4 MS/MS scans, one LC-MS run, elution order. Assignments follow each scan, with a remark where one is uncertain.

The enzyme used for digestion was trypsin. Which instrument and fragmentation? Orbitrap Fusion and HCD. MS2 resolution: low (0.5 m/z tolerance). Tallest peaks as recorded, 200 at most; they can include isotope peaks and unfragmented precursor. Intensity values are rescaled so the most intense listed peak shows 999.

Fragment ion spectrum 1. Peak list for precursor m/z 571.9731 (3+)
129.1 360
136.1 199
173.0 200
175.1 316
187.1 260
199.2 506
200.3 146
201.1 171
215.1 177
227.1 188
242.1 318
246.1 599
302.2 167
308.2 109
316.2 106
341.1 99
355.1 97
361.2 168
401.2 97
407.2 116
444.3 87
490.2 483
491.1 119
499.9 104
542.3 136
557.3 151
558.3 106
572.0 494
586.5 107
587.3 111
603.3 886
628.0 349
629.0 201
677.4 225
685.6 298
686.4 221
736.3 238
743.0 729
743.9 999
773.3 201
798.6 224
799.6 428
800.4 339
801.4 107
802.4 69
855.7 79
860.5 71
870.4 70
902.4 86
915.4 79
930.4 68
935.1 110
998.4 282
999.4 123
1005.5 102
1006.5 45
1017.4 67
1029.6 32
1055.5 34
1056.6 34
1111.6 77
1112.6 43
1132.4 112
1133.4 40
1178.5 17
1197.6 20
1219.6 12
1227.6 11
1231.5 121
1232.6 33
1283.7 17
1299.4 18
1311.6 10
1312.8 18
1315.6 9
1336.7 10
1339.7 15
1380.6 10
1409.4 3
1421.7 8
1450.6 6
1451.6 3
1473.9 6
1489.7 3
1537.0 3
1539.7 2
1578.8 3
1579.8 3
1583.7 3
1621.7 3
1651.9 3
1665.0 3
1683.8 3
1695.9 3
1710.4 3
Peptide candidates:
1) LQIKVN(+0.98)DEGIIEDAR, 98%
Peaks accounted for: 175.1 (y1) | 242.1 (b2) | 246.1 (y2) | 302.2 (y5(2+)) | 355.1 (b3) | 361.2 (y3) | 407.2 (b7(2+)) | 490.2 (y4) | 491.1 (y4 13C) | 499.9 (b9(2+)) | 603.3 (y5) | 677.4 (b12(2+)) | 773.3 (y7) | 902.4 (y8) | 998.4 (b9) | 999.4 (b9 13C) | 1017.4 (y9) | 1111.6 (b10) | 1112.6 (b10 13C) | 1132.4 (y10) | 1133.4 (y10 13C) | 1231.5 (y11) | 1232.6 (y11 13C)

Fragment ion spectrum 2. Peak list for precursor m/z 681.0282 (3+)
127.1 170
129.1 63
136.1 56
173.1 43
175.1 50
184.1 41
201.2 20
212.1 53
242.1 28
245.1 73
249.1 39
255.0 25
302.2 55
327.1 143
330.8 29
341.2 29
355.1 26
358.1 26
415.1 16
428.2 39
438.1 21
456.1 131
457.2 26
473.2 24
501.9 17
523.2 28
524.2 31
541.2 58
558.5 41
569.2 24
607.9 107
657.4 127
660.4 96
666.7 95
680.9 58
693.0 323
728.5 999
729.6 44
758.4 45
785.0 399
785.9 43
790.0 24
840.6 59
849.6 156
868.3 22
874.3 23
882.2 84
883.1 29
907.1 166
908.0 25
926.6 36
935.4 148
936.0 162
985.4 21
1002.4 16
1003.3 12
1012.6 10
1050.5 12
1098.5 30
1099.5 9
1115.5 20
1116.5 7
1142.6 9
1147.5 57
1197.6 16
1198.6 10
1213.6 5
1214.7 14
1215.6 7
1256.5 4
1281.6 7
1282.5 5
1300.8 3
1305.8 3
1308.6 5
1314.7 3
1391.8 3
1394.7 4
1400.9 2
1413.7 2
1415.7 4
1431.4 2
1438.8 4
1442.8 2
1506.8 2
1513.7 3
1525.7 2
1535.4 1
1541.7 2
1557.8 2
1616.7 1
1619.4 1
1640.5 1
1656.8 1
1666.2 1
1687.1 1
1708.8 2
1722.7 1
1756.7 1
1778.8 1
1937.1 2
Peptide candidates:
1) (+43.01)-KGDEIAAVVLQVDAERER, 80%
2) K(+43.01)GDEIAAVVLQVDAERER, 10%
Peaks accounted for for the first candidate: 175.1 (y1) | 201.2 (a2) | 212.1 (b2-NH3) | 327.1 (b3-NH3) | 330.8 (y5(2+)) | 456.1 (b4-NH3) | 457.2 (b4-NH3 13C) | 473.2 (b4) | 558.5 (y9(2+)) | 569.2 (b5-NH3) | 607.9 (y10(2+)) | 657.4 (b6 or y11(2+)) | 660.4 (y5) | 693.0 (y12(2+)) | 728.5 (y13(2+) or b7) | 758.4 (y6-NH3) | 785.0 (y14(2+)) | 840.6 (y15-H2O(2+)) | 849.6 (y15(2+)) | 874.3 (y7) | 907.1 (y16(2+)) | 926.6 (b9) | 935.4 (y17(2+)) | 985.4 (y8-NH3) | 1098.5 (y9-NH3) | 1099.5 (y9-NH3 13C) | 1115.5 (y9) | 1116.5 (y9 13C)

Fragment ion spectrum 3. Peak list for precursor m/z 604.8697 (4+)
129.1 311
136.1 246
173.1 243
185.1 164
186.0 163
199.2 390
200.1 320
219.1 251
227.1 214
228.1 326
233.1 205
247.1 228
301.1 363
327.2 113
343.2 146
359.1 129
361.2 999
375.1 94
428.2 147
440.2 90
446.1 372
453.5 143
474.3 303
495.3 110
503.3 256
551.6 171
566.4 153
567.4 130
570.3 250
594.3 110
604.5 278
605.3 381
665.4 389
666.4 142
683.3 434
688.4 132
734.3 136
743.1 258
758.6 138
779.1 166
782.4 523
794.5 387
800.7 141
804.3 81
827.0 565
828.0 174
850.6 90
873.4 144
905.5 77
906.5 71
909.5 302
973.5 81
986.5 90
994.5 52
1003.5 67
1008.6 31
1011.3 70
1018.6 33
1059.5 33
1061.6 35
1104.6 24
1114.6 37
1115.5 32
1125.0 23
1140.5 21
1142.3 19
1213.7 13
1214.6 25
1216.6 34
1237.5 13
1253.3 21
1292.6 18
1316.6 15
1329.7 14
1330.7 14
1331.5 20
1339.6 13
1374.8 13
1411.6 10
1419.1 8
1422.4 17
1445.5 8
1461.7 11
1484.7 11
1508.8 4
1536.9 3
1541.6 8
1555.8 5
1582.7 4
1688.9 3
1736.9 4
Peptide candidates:
1) VAKAPVVVPAGVDVKIN(+0.98)GQVITIK, 95%
Peaks accounted for: 129.1 (y1-H2O) | 343.2 (y3-H2O) | 361.2 (y3) | 474.3 (y4) | 495.3 (b11(2+)) | 551.6 (y16(3+)) | 566.4 (b6) | 665.4 (b7) | 666.4 (b7 13C) | 683.3 (y20(3+)) | 743.1 (y14(2+)) | 758.6 (y7) | 827.0 (y16(2+)) | 873.4 (y8) | 986.5 (y9) | 1059.5 (y21(2+)) | 1114.6 (y10) | 1115.5 (y10 13C)

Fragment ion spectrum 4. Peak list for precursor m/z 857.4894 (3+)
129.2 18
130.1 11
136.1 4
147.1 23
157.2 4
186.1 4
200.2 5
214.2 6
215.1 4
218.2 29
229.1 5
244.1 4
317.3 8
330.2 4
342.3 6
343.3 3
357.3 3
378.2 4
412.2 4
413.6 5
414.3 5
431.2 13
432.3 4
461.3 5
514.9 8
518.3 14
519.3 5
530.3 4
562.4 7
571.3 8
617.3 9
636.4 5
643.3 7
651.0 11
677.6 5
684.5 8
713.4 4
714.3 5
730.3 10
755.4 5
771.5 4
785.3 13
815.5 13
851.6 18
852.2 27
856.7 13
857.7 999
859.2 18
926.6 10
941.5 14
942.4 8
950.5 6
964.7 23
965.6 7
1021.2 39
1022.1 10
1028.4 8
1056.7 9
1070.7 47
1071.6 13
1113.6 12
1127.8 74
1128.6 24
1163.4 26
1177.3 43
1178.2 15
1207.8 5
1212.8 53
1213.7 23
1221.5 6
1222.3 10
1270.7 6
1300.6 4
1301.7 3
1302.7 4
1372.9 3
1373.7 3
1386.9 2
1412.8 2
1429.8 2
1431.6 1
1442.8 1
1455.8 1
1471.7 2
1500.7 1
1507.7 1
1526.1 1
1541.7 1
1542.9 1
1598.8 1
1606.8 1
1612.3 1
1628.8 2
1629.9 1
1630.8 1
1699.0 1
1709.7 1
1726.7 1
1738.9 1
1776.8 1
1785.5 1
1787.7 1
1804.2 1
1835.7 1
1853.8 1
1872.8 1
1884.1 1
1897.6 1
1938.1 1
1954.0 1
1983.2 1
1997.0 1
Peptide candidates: no peptide assigned